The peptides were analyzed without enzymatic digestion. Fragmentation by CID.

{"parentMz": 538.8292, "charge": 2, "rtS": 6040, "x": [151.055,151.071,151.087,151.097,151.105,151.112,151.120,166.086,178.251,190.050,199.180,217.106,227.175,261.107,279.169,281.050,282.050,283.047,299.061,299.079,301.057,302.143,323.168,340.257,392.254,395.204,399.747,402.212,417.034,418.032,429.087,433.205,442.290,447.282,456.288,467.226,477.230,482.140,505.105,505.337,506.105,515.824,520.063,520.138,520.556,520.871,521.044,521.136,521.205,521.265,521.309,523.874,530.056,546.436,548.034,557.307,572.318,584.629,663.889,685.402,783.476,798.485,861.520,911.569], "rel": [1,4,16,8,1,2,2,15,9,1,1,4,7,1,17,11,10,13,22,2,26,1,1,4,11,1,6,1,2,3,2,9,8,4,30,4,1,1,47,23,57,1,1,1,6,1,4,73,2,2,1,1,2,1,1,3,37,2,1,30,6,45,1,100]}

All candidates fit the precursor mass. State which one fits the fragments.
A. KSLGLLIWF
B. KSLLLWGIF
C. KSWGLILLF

C

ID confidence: confident, 99%
Matched peaks: 166.086 y(1), 199.180 int(LI-CO), 227.175 int(LI), 279.169 y(2), 340.257 int(LIL), 392.254 y(3), 399.747 b(7)(2+), 402.212 b(3), 447.282 b(8)-H2O(2+), 456.288 b(8)(2+), 505.337 y(4), 572.318 b(5), 685.402 b(6), 798.485 b(7), 861.520 y(7), 911.569 b(8)